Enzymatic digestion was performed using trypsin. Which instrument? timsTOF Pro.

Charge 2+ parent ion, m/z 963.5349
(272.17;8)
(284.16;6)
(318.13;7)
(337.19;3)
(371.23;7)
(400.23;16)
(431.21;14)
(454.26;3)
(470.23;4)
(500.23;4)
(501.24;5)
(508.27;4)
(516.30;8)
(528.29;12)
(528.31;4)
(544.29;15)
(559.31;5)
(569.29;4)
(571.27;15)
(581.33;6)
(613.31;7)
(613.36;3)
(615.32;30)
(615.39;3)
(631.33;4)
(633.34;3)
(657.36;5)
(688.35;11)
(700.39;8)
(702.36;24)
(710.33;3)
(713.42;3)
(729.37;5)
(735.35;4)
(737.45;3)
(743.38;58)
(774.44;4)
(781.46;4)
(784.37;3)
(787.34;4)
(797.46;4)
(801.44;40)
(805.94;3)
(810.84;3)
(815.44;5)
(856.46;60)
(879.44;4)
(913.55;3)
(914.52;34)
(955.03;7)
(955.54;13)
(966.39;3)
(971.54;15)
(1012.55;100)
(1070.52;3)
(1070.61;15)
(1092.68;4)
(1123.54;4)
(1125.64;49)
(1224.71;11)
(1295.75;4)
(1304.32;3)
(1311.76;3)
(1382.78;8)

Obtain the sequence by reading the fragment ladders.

Converting the precursor at m/z 963.5349 (2+) to neutral mass gives 1925.055 Da.

y ladder from the C-terminus, baseline water + proton = 19.018:
y2 272.17: +253.15 = maybe P + R; order not shown
y3 400.23: +128.06 = Q
y4 528.29: +128.06 = Q
y5 615.32: +87.03 = S
y6 743.38: +128.06 = Q
y7 856.46: +113.08 = L/I
y8 955.54: +99.08 = V
y9 1012.55: +57.01 = G
y10 1125.64: +113.09 = L/I
y11 1224.71: +99.07 = V
y12 1295.75: +71.04 = A
y13 1382.78: +87.03 = S
Remaining mass between the last y ion and MH+: 543.28 = an unresolved gap

b series read N-terminus first; origin at a proton (1.007):
b ion 431.21: +430.20 = an unresolved gap
b ion 544.29: +113.08 = L/I
b ion 631.33: +87.04 = S
b ion 702.36: +71.03 = A
b ion 801.44: +99.08 = V
b ion 914.52: +113.08 = L/I
b ion 971.54: +57.02 = G
b ion 1070.61: +99.07 = V
b ion 1311.76: +241.15 = maybe L/I + Q; order not shown

Sequence with mass gaps: <430.20>LSAVLGVLQSQQ<253.15>. L = Leu or Ile.

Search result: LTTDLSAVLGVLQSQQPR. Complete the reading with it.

The gap of 430.20 is LTTD, calculated 430.206.
The gap of 253.15 is PR, calculated 253.154.
Peptide mass: 1925.058 Da (calculated).

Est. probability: 99%
Fragment matches:
y2+ +PR	272.17
y3+ +Q	400.23
y4+ +Q	528.29
y5+ +S	615.32
y6+ +Q	743.38
y7+ +L	856.46
y8+ +V	955.54
y9+ +G	1012.55
y10+ +L	1125.64
y11+ +V	1224.71
y12+ +A	1295.75
y13+ +S	1382.78
y15++ +DL	805.94
b4+	431.21
b5+ +L	544.29
b6+ +S	631.33
b7+ +A	702.36
b8+ +V	801.44
b9+ +L	914.52
b10+ +G	971.54
b11+ +V	1070.61
b13+ +LQ	1311.76
b6-H2O+	613.31
parent-NH3++	955.03